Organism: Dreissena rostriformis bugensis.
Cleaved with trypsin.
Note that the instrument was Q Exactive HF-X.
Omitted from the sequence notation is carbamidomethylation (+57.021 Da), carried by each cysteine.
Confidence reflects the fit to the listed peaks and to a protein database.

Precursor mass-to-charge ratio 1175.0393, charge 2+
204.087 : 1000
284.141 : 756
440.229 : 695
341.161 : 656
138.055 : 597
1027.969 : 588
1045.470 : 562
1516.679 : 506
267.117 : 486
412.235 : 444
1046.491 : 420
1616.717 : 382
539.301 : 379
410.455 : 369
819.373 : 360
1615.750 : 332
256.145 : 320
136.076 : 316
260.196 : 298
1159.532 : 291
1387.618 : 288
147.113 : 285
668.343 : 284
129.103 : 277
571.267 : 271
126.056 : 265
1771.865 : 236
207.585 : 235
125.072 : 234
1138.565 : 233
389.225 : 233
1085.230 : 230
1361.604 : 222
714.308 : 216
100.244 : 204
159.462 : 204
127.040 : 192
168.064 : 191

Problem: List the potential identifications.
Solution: MYPWGVVEVENPEHCDFIK
Probability correct: 0.99
Could also be: n/a

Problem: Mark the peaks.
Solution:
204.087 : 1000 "unknown"
284.141 : 756 "unknown"
440.229 : 695 "internal PWGV"
341.161 : 656 "internal PWG"
138.055 : 597 "unknown"
1027.969 : 588 "y17(2+)"
1045.470 : 562 "y8"
1516.679 : 506 "y12"
267.117 : 486 "a2"
412.235 : 444 "unknown"
1046.491 : 420 "unknown"
1616.717 : 382 "unknown"
539.301 : 379 "internal PWGVV"
410.455 : 369 "unknown"
819.373 : 360 "y6"
1615.750 : 332 "y13"
256.145 : 320 "unknown"
136.076 : 316 "immonium Y"
260.196 : 298 "y2"
1159.532 : 291 "y9"
1387.618 : 288 "y11"
147.113 : 285 "y1"
668.343 : 284 "internal PWGVVE"
129.103 : 277 "y1-H2O"
571.267 : 271 "y9-H2O(2+)"
126.056 : 265 "unknown"
1771.865 : 236 "y15"
207.585 : 235 "unknown"
125.072 : 234 "unknown"
1138.565 : 233 "unknown"
389.225 : 233 "unknown"
1085.230 : 230 "unknown"
1361.604 : 222 "unknown"
714.308 : 216 "unknown"
100.244 : 204 "unknown"
159.462 : 204 "unknown"
127.040 : 192 "unknown"
168.064 : 191 "unknown"

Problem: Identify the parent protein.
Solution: Septin (DPMN_013762, A0A9D4N610, Dreissena polymorpha), residues 312 to 330.

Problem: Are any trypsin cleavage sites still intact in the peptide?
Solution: The peptide contains none.

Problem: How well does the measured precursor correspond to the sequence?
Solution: Error in ppm: +1.5 (calculated m/z 1175.0376).